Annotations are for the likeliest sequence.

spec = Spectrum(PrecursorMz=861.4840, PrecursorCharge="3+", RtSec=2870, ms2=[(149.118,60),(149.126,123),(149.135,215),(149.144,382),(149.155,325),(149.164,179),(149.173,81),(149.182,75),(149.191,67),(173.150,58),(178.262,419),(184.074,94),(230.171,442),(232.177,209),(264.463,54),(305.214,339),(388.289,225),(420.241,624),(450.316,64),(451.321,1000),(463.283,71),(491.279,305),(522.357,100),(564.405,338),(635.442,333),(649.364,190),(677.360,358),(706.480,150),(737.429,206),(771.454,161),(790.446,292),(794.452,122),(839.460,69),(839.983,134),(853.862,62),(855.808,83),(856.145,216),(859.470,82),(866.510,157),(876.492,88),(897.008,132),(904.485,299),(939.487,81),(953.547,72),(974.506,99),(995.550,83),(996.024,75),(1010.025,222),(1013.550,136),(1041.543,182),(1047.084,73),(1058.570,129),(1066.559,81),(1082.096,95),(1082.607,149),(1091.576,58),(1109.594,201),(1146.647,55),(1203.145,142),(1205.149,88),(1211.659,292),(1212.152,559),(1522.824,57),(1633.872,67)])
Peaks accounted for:
- y1, 451.321
- b1, 420.241
- b3, 677.360
- intact tag, 305.214
- y2, 564.405
- y3, 635.442
- b2, 491.279
- b5, 904.485
- b4, 790.446
- b12 2+, 1010.025
- precursor-NH3 3+ M+1, 856.145
- b7 2+, 737.429
- y7, 1109.594
- a3, 649.364
- b6, 1041.543
- y8 2+, 771.454
- y5, 866.510
- y4, 706.480
- y13 2+ M+1, 1082.607
- a6, 1013.550
- y9 2+, 839.983
- y10 2+, 897.008
- b8 2+, 794.452
- b11 2+, 974.506
- y13 2+, 1082.096
- a5, 876.492
- precursor-NH3 3+, 855.808
- y6, 995.550
- b13 2+, 1066.559
- y11 2+, 953.547
- a2, 463.283
- y7-H2O, 1091.576
Proposed peptide: [+304.2071]-DAWLNHK[+304.2071]NEC[+57.0215]AAIK[+304.2071], high, 99%
Mods: a TMTpro tag on the N-terminus, a TMTpro tag on K7, carbamidomethylation on C10 and a TMTpro tag on K14
Molecular formula: C96[13C]21H187N25[15N]6O31S
Monoisotopic mass: 2581.4257 Da
Source protein: Histone-lysine N-methyltransferase Smyd1 (Smyd1, P97443)
Protein's organism: Mus musculus
Residues whose order the peaks leave open: none

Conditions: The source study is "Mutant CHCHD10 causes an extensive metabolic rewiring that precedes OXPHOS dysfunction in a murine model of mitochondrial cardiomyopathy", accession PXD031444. Species of origin: Mus musculus. Sample details: material: heart. The proteins were cleaved with trypsin. Acquired on Orbitrap Fusion Lumos with HCD.